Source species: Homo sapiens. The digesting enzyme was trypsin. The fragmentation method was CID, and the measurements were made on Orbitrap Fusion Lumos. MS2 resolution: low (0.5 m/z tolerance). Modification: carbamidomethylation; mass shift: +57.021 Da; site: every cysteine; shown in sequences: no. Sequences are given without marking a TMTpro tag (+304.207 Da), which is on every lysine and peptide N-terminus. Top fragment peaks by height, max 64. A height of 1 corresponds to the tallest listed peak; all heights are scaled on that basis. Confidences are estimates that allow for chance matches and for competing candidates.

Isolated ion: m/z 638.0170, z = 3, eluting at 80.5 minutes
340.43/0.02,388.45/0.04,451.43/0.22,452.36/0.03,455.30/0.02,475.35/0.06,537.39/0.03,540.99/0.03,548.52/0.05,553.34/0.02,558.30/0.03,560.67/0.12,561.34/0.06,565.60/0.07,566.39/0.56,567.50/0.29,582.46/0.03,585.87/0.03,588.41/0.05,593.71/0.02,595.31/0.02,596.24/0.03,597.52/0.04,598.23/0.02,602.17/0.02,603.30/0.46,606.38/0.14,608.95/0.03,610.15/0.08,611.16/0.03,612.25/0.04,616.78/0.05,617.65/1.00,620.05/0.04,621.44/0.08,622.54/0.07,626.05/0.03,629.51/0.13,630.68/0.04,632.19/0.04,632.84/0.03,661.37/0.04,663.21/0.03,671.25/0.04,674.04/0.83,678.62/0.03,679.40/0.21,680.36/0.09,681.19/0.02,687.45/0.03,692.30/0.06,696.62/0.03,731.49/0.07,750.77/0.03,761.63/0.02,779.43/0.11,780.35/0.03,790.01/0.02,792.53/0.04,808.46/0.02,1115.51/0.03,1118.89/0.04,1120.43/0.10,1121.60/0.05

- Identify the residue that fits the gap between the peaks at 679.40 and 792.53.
  Gap of 113.13 observed, consistent with residue mass 113.08 for leucine or isoleucine (L/I).

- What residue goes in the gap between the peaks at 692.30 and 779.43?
  The gap comes to 87.13. The residue that fits is serine (S), residue mass 87.03.

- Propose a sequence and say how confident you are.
  NCLSPEDIIDK (confidence 99%)

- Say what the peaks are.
  b8++ = 617.65, b9++ = 674.04, y2 = 566.39, y1 = 451.43, y3 = 679.40, b7++ = 560.67, b4 = 779.43, b7 = 1120.43, y3 M+1 = 680.36, b3 = 692.30, b7 M+1 = 1121.60, y4 = 792.53, y3-H2O = 661.37, y1 M+1 = 452.36, b4 M+1 = 780.35

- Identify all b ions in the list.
  b3, b4, b7, b8 and b9.

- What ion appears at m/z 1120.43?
  The identity of the m/z 1120.43 peak is b7: the first 7 residues (NCLSPED), charge 1+.